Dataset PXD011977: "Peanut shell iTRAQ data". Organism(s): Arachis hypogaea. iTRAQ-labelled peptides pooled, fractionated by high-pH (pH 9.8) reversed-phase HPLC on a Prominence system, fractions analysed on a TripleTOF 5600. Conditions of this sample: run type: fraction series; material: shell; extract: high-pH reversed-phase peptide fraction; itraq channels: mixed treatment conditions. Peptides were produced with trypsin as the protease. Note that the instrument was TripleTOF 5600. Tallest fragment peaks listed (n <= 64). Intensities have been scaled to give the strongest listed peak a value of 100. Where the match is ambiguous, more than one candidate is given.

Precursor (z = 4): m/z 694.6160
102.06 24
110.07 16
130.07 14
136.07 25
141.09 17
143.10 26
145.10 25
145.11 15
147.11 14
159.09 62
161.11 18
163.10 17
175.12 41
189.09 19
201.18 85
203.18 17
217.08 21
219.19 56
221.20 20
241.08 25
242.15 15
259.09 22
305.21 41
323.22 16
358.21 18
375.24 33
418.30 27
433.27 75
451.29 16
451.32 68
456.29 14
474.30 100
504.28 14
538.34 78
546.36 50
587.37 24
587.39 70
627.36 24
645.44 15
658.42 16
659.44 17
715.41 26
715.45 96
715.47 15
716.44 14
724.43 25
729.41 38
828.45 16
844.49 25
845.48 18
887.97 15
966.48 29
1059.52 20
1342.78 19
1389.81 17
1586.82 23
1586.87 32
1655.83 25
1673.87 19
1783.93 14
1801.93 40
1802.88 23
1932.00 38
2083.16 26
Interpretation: (+304.21)-QIVQNLRGEN(+0.98)ESEEEGAIVTVR
Confidence in the match: moderate, 75%
Lower-ranked matches: (+304.21)-QIVQN(+0.98)LRGENESEEEGAIVTVR (very low, 15%); (+304.21)-QIVQ(+0.98)NLRGENESEEEGAIVTVR (very low, 5%)
Observed mass: 2774.435 Da
Fragment assignments (first sequence): 102.06: immonium E | 175.12: y1 | 242.15: int. GAI | 358.21: y3-17 | 375.24: y3 | 433.27: b1 | 456.29: y4-18 | 474.30: y4 | 546.36: b2 | 587.39: y5 | 658.42: y6 | 715.45: y7 | 729.41: b10^2+ | 828.45: b12-18^2+ | 844.49: y8 | 966.48: b14^2+ | 1059.52: b16^2+ | 1342.78: b9 | 1586.82: b11 | 1655.83: b12-18 | 1673.87: b12